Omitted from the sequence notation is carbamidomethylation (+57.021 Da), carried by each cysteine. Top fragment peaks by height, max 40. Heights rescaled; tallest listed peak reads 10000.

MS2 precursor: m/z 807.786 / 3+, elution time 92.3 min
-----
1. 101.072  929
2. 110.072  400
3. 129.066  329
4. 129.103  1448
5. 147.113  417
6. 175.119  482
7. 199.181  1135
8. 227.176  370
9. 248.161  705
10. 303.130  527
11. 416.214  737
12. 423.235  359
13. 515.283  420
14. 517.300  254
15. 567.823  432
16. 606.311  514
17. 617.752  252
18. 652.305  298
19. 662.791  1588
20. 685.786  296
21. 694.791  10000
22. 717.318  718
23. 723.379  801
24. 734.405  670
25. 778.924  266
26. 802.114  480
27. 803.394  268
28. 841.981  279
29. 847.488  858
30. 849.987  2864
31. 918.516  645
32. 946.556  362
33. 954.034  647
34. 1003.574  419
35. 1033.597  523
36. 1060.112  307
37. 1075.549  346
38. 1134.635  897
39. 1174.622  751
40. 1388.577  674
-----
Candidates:
#1 SSQLVAHPPGTVITSVIKTQETK - near certain
Mods: none | Monoisotopic mass: 2420.3275 Da | Cleavages seen: 15 of 22 | Protein match: ETS-related transcription factor Elf-1 (ELF1, P32519) | Residues: 541-563 | Order taken from the database: S1-Q3, P8-T11, T19-E21
Interpreted peaks: y16^2 at 849.987, y1-H2O at 129.103, imm(Q) at 101.072, y10 at 1134.635, y7 at 847.488, b7 at 723.379, b12 at 1174.622, b4 at 416.214, y2 at 248.161, y6 at 734.405, y18^2 at 954.034, y17^2 at 918.516, b3 at 303.130, y9 at 1033.597, y5 at 606.311, prec-NH3^3 at 802.114, y10^2 at 567.823, b5 at 515.283, y19^2 at 1003.574, y1 at 147.113, imm(H) at 110.072, y8 at 946.556, b11 at 1075.549, y20^2 at 1060.112, b16-H2O^2 at 778.924, y9^2 at 517.300

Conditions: Origin (species): Homo sapiens. Experimental condition: strain: K562; material: cytoplasmic fraction; extract: total protein; method: nanoLC-MS/MS Q Exactive Plus, data-dependent. Proteolysis: trypsin. Spectra were acquired by HCD fragmentation.